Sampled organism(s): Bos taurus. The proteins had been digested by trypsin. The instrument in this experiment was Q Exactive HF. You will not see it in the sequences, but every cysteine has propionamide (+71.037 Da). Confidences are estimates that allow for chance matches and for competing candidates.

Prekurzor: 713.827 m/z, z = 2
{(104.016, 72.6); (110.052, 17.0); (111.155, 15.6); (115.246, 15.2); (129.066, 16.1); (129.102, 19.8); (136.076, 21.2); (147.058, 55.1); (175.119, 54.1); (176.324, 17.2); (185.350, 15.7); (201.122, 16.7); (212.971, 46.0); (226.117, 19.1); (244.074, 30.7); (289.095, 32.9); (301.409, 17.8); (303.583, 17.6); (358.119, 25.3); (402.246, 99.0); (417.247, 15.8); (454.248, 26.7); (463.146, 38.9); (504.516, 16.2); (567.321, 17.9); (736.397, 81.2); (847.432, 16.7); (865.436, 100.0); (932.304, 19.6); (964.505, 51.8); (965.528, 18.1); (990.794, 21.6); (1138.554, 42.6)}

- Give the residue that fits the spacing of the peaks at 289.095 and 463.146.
  Difference 174.051, in line with cysteine (C) with propionamide (residue mass 174.046).

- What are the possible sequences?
  CNCVEGYVLER
Confidence in the match: secure

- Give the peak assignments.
  - 136.076: imm(Y)
- 147.058: a1
- 175.119: y1
- 289.095: b2
- 417.247: y3
- 463.146: b3
- 736.397: y6
- 847.432: y7-H2O
- 865.436: y7
- 964.505: y8
- 1138.554: y9

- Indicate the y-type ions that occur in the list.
  y1, y3, y6, y7, y8 and y9.

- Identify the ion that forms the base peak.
  That peak, m/z 865.436, is y7: the last 7 residues (EGYVLER), charge 1+.